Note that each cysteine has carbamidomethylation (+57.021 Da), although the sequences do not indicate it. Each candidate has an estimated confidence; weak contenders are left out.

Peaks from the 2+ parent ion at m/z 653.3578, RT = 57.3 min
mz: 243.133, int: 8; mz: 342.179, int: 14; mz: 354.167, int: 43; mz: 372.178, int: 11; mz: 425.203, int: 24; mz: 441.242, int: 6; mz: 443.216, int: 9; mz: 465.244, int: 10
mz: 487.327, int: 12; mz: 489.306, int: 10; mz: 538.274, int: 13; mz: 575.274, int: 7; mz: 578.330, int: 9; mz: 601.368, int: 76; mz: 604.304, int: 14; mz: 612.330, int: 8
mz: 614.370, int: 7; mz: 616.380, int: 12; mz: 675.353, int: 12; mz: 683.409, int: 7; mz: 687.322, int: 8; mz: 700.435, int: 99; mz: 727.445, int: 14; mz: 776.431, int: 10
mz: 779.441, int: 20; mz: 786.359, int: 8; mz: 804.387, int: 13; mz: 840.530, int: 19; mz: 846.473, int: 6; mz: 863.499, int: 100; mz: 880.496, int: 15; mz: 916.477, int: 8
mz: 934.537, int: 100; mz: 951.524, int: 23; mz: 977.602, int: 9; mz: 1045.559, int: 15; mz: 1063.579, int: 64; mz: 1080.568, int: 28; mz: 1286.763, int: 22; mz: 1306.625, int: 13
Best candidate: ELEAYVNQVIK
Estimated confidence: 99%
Modifications: none; Elemental formula: C59H96N14O19; Calculated monoisotopic mass: 1304.6976 Da; Error: +2.6 ppm; Bond coverage: 6 of 10; Measured neutral mass: 1304.701 Da
Peak annotations:
| m/z | ion |
|---|---|
| 243.13 | b2+ |
| 342.18 | VNQ internal |
| 354.17 | b3-H2O+ |
| 372.18 | b3+ |
| 425.20 | b4-H2O+ |
| 443.22 | b4+ |
| 487.33 | y4+ |
| 601.37 | y5+ |
| 683.41 | y6-NH3+ |
| 700.44 | y6+ |
| 846.47 | y7-NH3+ |
| 863.50 | y7+ |
| 934.54 | y8+ |
| 1045.56 | y9-H2O+ |
| 1063.58 | y9+ |

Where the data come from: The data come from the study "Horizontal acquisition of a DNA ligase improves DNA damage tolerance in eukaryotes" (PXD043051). The analysed material came from Adineta vaga. The digest was prepared with trypsin. Instrument used: timsTOF Pro.